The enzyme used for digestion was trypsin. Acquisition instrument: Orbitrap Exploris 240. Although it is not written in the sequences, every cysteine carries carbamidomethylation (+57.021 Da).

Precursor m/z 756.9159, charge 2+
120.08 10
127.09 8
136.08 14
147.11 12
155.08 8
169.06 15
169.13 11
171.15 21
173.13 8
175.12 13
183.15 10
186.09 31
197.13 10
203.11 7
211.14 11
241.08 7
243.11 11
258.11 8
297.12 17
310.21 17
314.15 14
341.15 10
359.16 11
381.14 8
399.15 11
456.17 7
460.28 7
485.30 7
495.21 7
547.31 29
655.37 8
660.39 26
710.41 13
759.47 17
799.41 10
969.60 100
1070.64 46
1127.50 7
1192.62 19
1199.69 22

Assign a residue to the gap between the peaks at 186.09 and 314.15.
The gap is 128.06, which matches glutamine (Q), residue mass 128.06.

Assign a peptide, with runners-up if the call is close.
1. ANQETPLVLSAELK (confidence 99%)

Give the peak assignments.
y(1) at 147.11 | b(2)-NH3 at 169.06 | internal PL-CO at 183.15 | b(2) at 186.09 | internal PL at 211.14 | internal NQ at 243.11 | internal QE at 258.11 | b(3)-NH3 at 297.12 | internal PLV at 310.21 | b(3) at 314.15 | internal QET-H2O at 341.15 | internal QET at 359.16 | y(4) at 460.28 | y(9)^2 at 485.30 | y(5) at 547.31 | y(12)-H2O^2 at 655.37 | y(6) at 660.39 | y(7) at 759.47 | y(9) at 969.60 | y(10) at 1070.64 | y(11) at 1199.69